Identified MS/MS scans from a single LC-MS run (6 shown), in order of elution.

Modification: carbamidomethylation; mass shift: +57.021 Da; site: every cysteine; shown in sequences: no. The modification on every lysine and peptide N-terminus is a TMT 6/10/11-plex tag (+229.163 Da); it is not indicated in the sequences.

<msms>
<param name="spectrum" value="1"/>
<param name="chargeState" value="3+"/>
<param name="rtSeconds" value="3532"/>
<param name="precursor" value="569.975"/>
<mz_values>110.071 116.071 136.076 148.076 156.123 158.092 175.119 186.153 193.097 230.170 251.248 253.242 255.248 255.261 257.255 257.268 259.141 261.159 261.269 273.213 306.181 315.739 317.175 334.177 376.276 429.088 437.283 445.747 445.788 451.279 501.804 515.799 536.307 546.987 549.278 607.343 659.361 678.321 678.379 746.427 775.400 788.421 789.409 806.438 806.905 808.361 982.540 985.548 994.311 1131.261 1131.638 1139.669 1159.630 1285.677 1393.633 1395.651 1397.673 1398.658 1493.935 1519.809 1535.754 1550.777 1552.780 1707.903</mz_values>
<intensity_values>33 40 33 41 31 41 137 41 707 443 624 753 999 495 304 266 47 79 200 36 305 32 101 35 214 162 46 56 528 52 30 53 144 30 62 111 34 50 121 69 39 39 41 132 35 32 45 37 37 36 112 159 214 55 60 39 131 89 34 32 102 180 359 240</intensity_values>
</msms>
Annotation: 158.092 (y1-NH3); 175.119 (y1); 230.170 (tag ion); 259.141 (y2-NH3); 273.213 (a1); 451.279 (b4²⁺); 515.799 (b5²⁺); 549.278 (y4); 678.321 (y5); 1131.638 (a6); 1159.630 (b6); 1707.903 (prec)
Rank 1: AKNEEEWSTR
Probability correct: 90%

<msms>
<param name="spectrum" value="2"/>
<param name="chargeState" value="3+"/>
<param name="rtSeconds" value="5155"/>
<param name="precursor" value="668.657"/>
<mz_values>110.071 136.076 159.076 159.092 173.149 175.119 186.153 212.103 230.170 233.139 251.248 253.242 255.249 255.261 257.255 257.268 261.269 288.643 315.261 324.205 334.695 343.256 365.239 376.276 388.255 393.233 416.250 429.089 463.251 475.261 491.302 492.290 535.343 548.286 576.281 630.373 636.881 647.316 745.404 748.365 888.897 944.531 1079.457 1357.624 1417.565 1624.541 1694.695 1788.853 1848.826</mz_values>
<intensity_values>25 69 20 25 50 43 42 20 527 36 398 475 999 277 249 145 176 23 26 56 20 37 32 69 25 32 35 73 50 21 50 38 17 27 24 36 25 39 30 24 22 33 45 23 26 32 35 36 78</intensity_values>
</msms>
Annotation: 136.076 (immonium Y); 159.092 (immonium W); 230.170 (tag ion); 324.205 (y3²⁺); 376.276 (y1); 388.255 (a1); 416.250 (b1); 463.251 (y5²⁺); 491.302 (y2); 548.286 (a2); 576.281 (b2); 630.373 (y3-NH3); 647.316 (b3); 745.404 (y4-NH3); 748.365 (b4); 1079.457 (b7)
Rank 1: WCATTDDYDRDK
Probability correct: 90%

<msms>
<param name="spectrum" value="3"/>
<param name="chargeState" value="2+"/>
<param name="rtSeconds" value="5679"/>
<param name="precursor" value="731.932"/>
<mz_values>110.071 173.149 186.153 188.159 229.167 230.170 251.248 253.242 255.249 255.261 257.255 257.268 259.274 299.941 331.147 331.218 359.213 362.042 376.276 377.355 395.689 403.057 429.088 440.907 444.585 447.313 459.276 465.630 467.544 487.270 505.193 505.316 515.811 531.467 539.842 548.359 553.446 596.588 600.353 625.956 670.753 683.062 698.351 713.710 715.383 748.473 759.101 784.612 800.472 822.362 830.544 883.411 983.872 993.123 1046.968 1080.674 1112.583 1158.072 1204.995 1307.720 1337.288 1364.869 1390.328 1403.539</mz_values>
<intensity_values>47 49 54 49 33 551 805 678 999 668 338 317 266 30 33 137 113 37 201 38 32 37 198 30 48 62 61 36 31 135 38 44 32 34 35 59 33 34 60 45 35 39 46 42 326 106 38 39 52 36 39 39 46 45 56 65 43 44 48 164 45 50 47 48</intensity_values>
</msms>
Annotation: 230.170 (tag ion); 331.218 (a1); 359.213 (b1); 376.276 (y1); 447.313 (y2); 459.276 (a2); 487.270 (b2); 548.359 (y3); 600.353 (b3); 698.351 (b4-NH3); 715.383 (b4); 748.473 (y5)
Rank 1: EQLDLSTAK
Probability correct: 99%

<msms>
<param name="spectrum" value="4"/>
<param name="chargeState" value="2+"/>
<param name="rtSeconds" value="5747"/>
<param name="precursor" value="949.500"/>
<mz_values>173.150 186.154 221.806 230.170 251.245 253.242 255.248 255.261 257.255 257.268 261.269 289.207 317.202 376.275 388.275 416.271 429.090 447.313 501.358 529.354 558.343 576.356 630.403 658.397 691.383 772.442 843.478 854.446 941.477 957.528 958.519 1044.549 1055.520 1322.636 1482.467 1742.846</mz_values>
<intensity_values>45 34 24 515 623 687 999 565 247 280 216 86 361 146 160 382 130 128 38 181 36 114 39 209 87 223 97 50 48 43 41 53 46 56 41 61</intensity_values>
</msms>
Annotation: 230.170 (tag ion); 289.207 (a1); 317.202 (b1); 376.275 (y1); 388.275 (a2); 416.271 (b2); 447.313 (y2); 501.358 (a3); 529.354 (b3); 558.343 (y3-H2O); 576.356 (y3); 630.403 (a4); 658.397 (b4); 691.383 (y4); 772.442 (b5); 843.478 (b6); 854.446 (y5); 941.477 (y6); 957.528 (b7); 1044.549 (b8); 1055.520 (y7); 1322.636 (b10)
Rank 1: SVLENANSYDEAK
Probability correct: 99%

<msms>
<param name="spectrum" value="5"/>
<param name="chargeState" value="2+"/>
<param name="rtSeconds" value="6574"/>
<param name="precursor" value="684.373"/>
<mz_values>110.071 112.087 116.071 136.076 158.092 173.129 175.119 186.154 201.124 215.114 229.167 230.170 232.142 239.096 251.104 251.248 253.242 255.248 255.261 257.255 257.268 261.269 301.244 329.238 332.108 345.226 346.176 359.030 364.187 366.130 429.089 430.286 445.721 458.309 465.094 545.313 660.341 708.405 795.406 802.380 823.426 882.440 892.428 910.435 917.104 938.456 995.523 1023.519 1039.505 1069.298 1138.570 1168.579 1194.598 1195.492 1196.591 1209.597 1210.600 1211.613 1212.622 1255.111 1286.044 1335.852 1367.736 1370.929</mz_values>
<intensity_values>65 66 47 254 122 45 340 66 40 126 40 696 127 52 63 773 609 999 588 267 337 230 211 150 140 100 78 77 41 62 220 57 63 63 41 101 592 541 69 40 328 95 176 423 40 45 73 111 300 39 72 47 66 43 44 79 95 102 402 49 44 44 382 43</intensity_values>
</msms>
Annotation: 112.087 (immonium R-NH3); 136.076 (immonium Y); 158.092 (y1-NH3); 175.119 (y1); 215.114 (y2-NH3); 230.170 (tag ion); 232.142 (y2); 301.244 (a1); 329.238 (b1); 332.108 (internal TDD); 345.226 (y3); 346.176 (internal YSL-H2O); 364.187 (internal YSL); 366.130 (internal DYS); 430.286 (b2); 458.309 (y4); 545.313 (b3); 660.341 (b4); 708.405 (y6); 823.426 (y7); 882.440 (a6); 892.428 (b6-H2O); 910.435 (b6); 938.456 (y8); 995.523 (a7); 1023.519 (b7); 1039.505 (y9); 1367.736 (prec)
Rank 1: VTDDYSLIGR
Probability correct: 99%

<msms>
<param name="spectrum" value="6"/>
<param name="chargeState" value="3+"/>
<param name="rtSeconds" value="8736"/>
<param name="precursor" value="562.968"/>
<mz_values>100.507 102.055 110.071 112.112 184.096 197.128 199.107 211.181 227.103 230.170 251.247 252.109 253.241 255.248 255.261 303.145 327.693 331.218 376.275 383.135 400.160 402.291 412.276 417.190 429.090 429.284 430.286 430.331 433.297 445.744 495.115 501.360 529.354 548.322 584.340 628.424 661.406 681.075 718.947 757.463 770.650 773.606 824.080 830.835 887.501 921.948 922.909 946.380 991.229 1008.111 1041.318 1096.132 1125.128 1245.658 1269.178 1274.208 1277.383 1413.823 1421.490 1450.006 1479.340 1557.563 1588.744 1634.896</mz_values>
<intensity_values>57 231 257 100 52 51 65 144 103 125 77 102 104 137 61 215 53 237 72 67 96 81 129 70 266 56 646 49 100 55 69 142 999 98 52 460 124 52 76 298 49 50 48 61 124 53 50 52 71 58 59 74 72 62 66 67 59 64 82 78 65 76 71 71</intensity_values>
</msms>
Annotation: 102.055 (immonium E); 110.071 (immonium H); 230.170 (tag ion); 252.109 (internal NH); 303.145 (y2); 331.218 (b1); 400.160 (y3-NH3); 402.291 (a2); 412.276 (b2-H2O); 417.190 (y3); 430.286 (b2); 501.360 (a3); 529.354 (b3); 628.424 (b4); 757.463 (b5)
Rank 1: TVVVELGDVENHF
Probability correct: 99%

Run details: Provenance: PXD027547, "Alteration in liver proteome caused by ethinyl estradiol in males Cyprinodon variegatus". Sample: Cyprinodon variegatus. The sample: run type: fraction series; material: liver; sex: male; TMT mix: 5 ethinyl estradiol 100 ng/L pools and 5 solvent control (DMSO) pools; time: 7 days exposure. enzyme=trypsin. What were the spectra measured on? LTQ Orbitrap Elite.